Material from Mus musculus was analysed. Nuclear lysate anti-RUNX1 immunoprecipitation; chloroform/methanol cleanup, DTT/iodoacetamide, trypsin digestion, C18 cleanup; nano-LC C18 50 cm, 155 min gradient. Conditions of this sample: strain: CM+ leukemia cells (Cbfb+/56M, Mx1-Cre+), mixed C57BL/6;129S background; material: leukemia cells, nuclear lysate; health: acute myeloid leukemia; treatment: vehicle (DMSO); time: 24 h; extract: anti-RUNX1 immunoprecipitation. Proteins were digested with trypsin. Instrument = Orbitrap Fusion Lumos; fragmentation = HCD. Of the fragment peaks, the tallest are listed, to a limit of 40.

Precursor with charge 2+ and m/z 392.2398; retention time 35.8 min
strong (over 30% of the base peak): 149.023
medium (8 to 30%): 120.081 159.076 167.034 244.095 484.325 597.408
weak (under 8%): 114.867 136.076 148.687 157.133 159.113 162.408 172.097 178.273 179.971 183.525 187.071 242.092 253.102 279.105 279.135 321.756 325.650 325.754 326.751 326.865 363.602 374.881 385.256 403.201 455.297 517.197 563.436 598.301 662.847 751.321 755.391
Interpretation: DALVRPL
Confidence: highly likely
Also possible: none found
Modified residues: none; Calculated monoisotopic mass: 782.4650 Da; Mass error: +0.0 ppm; Share of listed intensity explained: 19%; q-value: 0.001; Organism: Mus musculus; Measured neutral mass: 782.465 Da; Cleavage: one end was not made by the enzyme
Marked peaks: 159.076 -> a2, 187.071 -> b2, 385.256 -> y3, 484.325 -> y4, 597.408 -> y5